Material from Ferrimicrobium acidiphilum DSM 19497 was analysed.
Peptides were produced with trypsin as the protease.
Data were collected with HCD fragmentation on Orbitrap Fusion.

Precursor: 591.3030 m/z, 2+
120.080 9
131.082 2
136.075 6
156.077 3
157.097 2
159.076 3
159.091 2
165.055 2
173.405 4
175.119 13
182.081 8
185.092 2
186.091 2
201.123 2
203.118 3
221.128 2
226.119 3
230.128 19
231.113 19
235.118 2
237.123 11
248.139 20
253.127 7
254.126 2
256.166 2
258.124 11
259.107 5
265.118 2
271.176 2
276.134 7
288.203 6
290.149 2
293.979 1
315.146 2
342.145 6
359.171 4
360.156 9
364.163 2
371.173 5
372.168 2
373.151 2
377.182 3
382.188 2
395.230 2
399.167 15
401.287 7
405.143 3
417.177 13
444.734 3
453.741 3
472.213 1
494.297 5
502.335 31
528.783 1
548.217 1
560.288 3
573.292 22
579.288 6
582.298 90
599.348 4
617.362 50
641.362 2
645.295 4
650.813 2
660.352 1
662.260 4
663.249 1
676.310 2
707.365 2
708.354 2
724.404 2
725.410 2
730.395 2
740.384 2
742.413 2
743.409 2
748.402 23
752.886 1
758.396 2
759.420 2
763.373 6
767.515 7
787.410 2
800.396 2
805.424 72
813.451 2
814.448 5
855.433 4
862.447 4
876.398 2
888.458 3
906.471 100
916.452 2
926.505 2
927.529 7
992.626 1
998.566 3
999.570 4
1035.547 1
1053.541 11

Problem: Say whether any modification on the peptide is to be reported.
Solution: No modification to report.

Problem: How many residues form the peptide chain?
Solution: 10 residues long.

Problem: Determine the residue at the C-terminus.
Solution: That is arginine (R).

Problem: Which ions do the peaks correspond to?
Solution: y(1) +R (175.119), y(2) +I (288.203), y(3) +L (401.287), y(4) +T (502.335), y(5) +D (617.362), y(6) +M (748.402), y(7) +G (805.424), y(8) +T (906.471), y(8)^2 (453.741), y(9) +F (1053.541), b(2) +QF (276.134), b(3) +T (377.182), y(2)-17 (271.176), y(5)-18 (599.348), y(6)-18 (730.395), y(7)-18 (787.410), y(8)-18 (888.458), y(8)-18^2 (444.734), b(2)-18 (258.124), b(2)-17 (259.107), b(3)-18 (359.171), b(3)-17 (360.156), b(4)-17 (417.177), b(5)-17 (548.217), b(6)-18 (662.260), b(6)-17 (663.249), b(8)-18 (876.398), a(2) (248.139), p-18^2 (582.298), TG-28 internal (131.082), TG internal (159.076), TGMD internal (405.143), imm(F) (120.080)

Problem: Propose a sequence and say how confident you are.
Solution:
* QFTGMDTLIR, 0.99